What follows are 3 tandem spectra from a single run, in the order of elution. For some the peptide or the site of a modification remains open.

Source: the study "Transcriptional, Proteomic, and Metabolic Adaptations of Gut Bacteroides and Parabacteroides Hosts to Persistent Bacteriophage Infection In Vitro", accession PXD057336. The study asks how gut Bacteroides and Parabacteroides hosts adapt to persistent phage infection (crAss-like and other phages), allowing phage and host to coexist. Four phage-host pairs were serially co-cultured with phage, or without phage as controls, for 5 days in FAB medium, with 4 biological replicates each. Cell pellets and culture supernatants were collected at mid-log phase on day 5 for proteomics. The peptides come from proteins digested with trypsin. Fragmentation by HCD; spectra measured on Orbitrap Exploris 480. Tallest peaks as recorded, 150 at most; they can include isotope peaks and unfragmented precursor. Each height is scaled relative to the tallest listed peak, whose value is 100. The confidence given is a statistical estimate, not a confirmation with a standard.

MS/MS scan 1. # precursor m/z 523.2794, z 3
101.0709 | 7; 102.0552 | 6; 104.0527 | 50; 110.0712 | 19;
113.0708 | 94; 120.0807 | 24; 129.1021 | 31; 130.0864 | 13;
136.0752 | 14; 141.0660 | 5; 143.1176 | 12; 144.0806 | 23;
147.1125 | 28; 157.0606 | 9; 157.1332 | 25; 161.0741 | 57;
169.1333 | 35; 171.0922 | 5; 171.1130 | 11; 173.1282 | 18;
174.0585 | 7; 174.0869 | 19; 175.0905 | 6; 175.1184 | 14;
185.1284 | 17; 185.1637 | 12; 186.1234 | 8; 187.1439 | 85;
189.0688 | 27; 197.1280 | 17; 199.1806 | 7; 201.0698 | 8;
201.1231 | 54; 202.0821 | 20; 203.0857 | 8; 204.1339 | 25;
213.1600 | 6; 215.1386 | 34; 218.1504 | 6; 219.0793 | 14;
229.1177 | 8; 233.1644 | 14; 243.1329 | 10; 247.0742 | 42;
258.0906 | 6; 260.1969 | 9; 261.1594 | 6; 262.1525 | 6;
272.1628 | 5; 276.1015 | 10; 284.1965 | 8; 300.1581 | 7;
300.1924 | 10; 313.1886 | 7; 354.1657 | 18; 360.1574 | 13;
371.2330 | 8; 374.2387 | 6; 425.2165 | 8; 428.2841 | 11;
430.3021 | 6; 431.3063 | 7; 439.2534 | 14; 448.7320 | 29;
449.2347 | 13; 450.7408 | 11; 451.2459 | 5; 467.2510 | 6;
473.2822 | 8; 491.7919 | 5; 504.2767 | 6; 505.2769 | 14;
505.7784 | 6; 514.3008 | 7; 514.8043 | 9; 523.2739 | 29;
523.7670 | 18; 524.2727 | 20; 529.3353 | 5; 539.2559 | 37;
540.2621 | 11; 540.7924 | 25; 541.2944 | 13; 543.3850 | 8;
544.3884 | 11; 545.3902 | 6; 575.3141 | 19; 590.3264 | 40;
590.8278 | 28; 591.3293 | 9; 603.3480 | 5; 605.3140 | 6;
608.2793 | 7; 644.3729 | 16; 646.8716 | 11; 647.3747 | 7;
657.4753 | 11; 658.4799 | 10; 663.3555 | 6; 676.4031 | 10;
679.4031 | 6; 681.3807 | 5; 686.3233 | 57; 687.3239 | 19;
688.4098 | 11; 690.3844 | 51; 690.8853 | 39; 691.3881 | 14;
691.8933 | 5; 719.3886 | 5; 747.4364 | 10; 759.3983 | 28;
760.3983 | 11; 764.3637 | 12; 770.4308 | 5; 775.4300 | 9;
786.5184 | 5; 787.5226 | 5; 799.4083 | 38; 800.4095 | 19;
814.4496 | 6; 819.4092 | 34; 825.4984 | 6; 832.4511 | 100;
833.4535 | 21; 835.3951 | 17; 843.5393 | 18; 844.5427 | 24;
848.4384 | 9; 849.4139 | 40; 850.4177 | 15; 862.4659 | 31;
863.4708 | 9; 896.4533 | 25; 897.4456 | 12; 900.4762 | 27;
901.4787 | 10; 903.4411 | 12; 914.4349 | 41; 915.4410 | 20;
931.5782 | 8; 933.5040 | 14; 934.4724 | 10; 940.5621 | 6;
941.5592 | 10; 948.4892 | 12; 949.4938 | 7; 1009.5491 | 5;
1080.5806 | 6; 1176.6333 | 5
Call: GMSLVALHN[Deamidated]GGGVGIGK (confidence 0.95)
Assignments: 104.0527 is M immonium, 110.0712 is H immonium, 129.1021 is y1-H2O+, 130.0864 is y1-NH3+, 147.1125 is y1+, 161.0741 is a2+, 186.1234 is y2-H2O+, 189.0688 is b2+, 204.1339 is y2+, 258.0906 is b3-H2O+, 276.1015 is b3+, 284.1965 is int. LVA, 300.1924 is y3-NH3+, 374.2387 is y4+, 448.7320 is y10++, 449.2347 is y10++ M+1, 505.2769 is y11++, 505.7784 is y11++ M+1, 539.2559 is b12-H2O++, 540.7924 is y12++, 541.2944 is y12++ M+1, 590.3264 is y13++, 590.8278 is y13++ M+1, 591.3293 is y13++ M+2, 644.3729 is y8+, 646.8716 is y14++, 647.3747 is y14++ M+1, 681.3807 is y15-H2O++, 690.3844 is y15++, 690.8853 is y15++ M+1, 691.3881 is y15++ M+2, 691.8933 is y15++ M+3, 759.3983 is y9+, 760.3983 is y9+ M+1, 896.4533 is y10+, 1009.5491 is y11+, 1080.5806 is y12+

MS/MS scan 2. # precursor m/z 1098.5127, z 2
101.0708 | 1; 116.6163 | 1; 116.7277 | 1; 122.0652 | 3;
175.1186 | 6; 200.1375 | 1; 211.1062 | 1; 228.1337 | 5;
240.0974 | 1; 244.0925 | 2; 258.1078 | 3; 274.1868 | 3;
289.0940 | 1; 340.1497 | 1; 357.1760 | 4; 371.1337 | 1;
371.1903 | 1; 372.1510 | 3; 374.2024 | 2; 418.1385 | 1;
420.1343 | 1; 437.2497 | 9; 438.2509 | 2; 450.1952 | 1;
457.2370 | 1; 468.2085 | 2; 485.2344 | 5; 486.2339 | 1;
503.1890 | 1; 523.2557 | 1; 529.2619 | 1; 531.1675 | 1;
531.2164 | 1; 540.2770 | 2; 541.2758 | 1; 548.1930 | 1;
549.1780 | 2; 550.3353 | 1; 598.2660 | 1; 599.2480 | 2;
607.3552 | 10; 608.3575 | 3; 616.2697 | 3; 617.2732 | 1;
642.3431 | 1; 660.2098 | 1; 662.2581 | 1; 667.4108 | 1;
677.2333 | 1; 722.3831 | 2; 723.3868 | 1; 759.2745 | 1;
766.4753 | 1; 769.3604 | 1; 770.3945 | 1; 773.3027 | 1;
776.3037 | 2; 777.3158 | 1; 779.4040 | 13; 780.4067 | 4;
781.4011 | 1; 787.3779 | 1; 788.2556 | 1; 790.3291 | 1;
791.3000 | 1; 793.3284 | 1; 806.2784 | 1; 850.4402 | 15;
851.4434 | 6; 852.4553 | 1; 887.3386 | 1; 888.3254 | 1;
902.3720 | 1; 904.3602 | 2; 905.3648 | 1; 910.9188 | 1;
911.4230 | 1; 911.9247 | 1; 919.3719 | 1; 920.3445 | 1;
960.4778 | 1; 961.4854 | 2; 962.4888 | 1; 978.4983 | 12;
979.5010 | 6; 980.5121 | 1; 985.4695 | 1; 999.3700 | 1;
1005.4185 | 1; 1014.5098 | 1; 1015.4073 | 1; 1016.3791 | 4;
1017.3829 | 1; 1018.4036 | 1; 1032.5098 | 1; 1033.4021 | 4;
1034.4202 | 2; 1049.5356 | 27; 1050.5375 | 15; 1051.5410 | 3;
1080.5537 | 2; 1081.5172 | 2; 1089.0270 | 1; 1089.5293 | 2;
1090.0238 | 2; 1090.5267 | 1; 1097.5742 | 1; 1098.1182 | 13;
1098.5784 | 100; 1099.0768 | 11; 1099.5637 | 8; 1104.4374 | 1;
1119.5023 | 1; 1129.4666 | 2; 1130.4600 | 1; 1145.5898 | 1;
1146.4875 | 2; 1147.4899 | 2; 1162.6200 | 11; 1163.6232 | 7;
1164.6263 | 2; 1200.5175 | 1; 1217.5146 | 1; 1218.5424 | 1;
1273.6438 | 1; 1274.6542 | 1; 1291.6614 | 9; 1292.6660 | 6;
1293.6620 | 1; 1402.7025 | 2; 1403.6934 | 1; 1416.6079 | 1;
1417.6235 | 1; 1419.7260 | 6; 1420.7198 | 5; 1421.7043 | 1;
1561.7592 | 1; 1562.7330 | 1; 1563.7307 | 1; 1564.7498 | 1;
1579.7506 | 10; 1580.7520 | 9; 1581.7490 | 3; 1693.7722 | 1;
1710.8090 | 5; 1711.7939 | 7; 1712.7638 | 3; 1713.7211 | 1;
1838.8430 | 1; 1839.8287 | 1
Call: LNEQMC[Carbamidomethyl]QEIAQAGDGIYVR at M+1 (confidence 0.99)
Assignments: 101.0708 is Q immonium, 175.1186 is y1+, 200.1375 is a2+, 211.1062 is b2-NH3+, 228.1337 is b2+, 240.0974 is int. EQ-H2O, 244.0925 is int. NE, 258.1078 is int. EQ, 274.1868 is y2+, 289.0940 is int. C[Carbamidomethyl]Q, 340.1497 is b3-NH3+, 357.1760 is b3+, 371.1903 is int. QEI, 372.1510 is int. NEQ, 418.1385 is int. C[Carbamidomethyl]QE, 420.1343 is int. QMC[Carbamidomethyl], 437.2497 is y3+, 438.2509 is y3+ M+1, 457.2370 is a4+, 468.2085 is b4-NH3+, 485.2344 is b4+, 486.2339 is b4+ M+1, 503.1890 is int. NEQM, 548.1930 is int. QMC[Carbamidomethyl]Q, 549.1780 is int. EQMC[Carbamidomethyl], 550.3353 is y4+, 598.2660 is b5-H2O+, 599.2480 is b5-NH3+, 607.3552 is y5+, 608.3575 is y5+ M+1, 616.2697 is b5+, 617.2732 is b5+ M+1, 722.3831 is y6+, 723.3868 is y6+ M+1, 759.2745 is b6-NH3+, 776.3037 is b6+, 779.4040 is y7+, 780.4067 is y7+ M+1, 850.4402 is y8+, 851.4434 is y8+ M+1, 887.3386 is b7-NH3+, 904.3602 is b7+, 905.3648 is b7+ M+1, 910.9188 is y16-H2O++, 911.4230 is y16-NH3++, 911.9247 is y16-NH3++ M+1, 978.4983 is y9+, 979.5010 is y9+ M+1, 980.5121 is y9+ M+2, 1016.3791 is b8-NH3+, 1017.3829 is b8-NH3+ M+1, 1032.5098 is y10-NH3+, 1033.4021 is b8+, 1049.5356 is y10+, 1050.5375 is y10+ M+1, 1051.5410 is y10+ M+2, 1129.4666 is b9-NH3+, 1130.4600 is b9-NH3+ M+1, 1145.5898 is y11-NH3+, 1146.4875 is b9+, 1147.4899 is b9+ M+1, 1162.6200 is y11+, 1163.6232 is y11+ M+1, 1164.6263 is y11+ M+2, 1273.6438 is y12-H2O+, 1274.6542 is y12-H2O+ M+1, 1291.6614 is y12+, 1292.6660 is y12+ M+1, 1293.6620 is y12+ M+2, 1402.7025 is y13-NH3+, 1419.7260 is y13+, 1420.7198 is y13+ M+1, 1562.7330 is y14-NH3+, 1563.7307 is y14-NH3+ M+1, 1579.7506 is y14+, 1580.7520 is y14+ M+1, 1581.7490 is y14+ M+2, 1693.7722 is y15-NH3+, 1838.8430 is y16+

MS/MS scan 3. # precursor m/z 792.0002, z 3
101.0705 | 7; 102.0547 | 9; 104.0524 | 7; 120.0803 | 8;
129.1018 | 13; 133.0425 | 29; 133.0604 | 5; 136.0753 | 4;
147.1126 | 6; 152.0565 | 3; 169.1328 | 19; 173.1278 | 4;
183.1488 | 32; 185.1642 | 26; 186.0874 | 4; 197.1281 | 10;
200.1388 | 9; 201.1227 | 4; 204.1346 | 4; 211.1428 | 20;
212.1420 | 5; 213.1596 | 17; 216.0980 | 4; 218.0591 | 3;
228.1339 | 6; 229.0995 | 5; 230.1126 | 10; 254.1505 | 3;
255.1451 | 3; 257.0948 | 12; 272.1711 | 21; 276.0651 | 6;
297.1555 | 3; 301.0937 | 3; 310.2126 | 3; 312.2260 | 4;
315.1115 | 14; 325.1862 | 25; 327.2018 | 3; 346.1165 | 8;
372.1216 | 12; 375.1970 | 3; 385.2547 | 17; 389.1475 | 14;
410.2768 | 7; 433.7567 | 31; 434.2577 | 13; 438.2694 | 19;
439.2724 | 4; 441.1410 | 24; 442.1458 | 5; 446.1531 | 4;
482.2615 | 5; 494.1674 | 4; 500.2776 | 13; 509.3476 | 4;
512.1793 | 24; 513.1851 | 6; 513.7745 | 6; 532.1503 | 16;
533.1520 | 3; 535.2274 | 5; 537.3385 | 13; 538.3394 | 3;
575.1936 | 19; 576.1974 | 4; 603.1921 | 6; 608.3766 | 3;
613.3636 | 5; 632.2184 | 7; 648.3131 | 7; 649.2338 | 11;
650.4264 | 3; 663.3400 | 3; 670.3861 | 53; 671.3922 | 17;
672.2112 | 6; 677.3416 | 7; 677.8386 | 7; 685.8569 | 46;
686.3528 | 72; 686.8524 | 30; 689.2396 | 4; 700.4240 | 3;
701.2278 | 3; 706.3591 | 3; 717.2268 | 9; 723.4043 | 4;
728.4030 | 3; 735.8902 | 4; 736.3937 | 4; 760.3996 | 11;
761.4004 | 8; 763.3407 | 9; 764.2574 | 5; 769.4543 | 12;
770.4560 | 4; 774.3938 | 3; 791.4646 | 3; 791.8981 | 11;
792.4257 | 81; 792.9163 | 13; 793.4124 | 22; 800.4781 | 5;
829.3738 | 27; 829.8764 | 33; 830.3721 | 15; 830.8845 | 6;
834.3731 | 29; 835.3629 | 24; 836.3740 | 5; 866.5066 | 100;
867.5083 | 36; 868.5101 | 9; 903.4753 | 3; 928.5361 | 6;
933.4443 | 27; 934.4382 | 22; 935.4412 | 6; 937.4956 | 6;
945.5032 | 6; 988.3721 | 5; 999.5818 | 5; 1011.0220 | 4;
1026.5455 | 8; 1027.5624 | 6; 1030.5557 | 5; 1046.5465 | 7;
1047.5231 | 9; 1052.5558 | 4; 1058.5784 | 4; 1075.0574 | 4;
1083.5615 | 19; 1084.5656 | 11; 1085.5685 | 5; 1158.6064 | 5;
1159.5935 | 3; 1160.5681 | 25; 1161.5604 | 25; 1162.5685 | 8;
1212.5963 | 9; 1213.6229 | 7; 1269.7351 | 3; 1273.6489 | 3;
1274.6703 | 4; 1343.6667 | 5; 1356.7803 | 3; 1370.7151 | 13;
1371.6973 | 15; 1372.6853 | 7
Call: C[Pyro-carbamidomethyl]LDC[Carbamidomethyl]ANPGC[Carbamidomethyl]MEGC[Carbamidomethyl]PVGIDIPR (confidence 0.75)
Assignments: 102.0547 is E immonium, 104.0524 is M immonium, 133.0425 is C(cam) immonium, 229.0995 is a2+, 254.1505 is int. PVG, 255.1451 is y2-NH3+, 257.0948 is b2+, 272.1711 is y2+, 315.1115 is int. PGC[Carbamidomethyl], 346.1165 is int. C[Carbamidomethyl]AN, 372.1216 is b3+, 385.2547 is y3+, 389.1475 is int. LDC[Carbamidomethyl], 433.7567 is y8++, 434.2577 is y8++ M+1, 446.1531 is int. PGC[Carbamidomethyl]M, 482.2615 is int. PVGID, 500.2776 is y4+, 513.7745 is y9++, 532.1503 is b4+, 533.1520 is b4+ M+1, 575.1936 is a5+, 576.1974 is a5+ M+1, 603.1921 is b5+, 613.3636 is y5+, 632.2184 is int. PGC[Carbamidomethyl]MEG, 670.3861 is y6+, 671.3922 is y6+ M+1, 689.2396 is a6+, 717.2268 is b6+, 769.4543 is y7+, 770.4560 is y7+ M+1, 829.3738 is y15++, 829.8764 is y15++ M+1, 830.3721 is y15++ M+2, 866.5066 is y8+, 867.5083 is y8+ M+1, 868.5101 is y8+ M+2, 1026.5455 is y9+, 1083.5615 is y10+, 1084.5656 is y10+ M+1, 1085.5685 is y10+ M+2, 1212.5963 is y11+